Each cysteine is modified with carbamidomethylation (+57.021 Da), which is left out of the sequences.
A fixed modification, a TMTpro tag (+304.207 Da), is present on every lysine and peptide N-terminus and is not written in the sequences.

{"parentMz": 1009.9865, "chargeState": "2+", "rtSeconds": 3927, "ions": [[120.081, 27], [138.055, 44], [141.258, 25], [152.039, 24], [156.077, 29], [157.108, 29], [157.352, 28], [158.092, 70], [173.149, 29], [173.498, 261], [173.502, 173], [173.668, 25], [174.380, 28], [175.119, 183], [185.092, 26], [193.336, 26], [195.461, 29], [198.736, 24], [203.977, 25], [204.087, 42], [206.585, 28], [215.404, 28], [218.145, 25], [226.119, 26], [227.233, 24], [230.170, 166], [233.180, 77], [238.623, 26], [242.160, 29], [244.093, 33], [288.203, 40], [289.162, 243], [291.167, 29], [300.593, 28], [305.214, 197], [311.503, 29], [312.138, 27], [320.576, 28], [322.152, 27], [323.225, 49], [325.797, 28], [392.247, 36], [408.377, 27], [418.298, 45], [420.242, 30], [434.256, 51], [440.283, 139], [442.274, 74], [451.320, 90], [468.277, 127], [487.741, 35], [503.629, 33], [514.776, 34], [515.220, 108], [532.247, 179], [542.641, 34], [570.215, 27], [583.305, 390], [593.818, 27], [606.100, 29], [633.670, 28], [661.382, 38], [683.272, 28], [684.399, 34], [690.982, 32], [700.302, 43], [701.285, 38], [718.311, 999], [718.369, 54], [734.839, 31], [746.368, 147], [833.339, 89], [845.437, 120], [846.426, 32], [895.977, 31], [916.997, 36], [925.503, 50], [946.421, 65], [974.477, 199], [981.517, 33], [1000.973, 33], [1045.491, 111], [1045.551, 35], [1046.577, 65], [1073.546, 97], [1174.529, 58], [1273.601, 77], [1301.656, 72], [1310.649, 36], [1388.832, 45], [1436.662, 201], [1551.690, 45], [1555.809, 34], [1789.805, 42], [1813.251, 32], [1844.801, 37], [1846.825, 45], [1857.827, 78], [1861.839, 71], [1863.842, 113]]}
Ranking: {"YDYVEVIDGENEGGR": 0.99}
Error: +1.5 ppm | Order not fixed by the main ion series: G9-E10, N11-E12
Fragment matches:
| m/z | ion |
|---|---|
| 718.311 | y7 |
| 583.305 | b2 |
| 289.162 | y3 |
| 1436.662 | y13 |
| 974.477 | b5 |
| 305.214 | whole tag |
| 175.119 | y1 |
| 532.247 | y5 |
| 746.368 | b3 |
| 440.283 | a1 |
| 468.277 | b1 |
| 845.437 | b4 |
| 1045.491 | y10 |
| 515.220 | y5-NH3 |
| 1073.546 | b6 |
| 833.339 | y8 |
| 1273.601 | y12 |
| 1301.656 | b8 |
| 158.092 | y1-NH3 |
| 946.421 | y9 |
| 1174.529 | y11 |
| 718.369 | a3 |
| 1551.690 | y14 |
| 700.302 | y7-H2O |
| 701.285 | y7-NH3 |
| 1045.551 | a6 |
| 244.093 | int EN |
| 1000.973 | precursor-H2O 2+ |
| 157.108 | y1-H2O |

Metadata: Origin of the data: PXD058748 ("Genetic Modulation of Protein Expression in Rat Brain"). Sample origin: Rattus norvegicus. Sample conditions: material: whole brain. The sample was digested using trypsin. MS instrument: Orbitrap Fusion | fragmentation: HCD.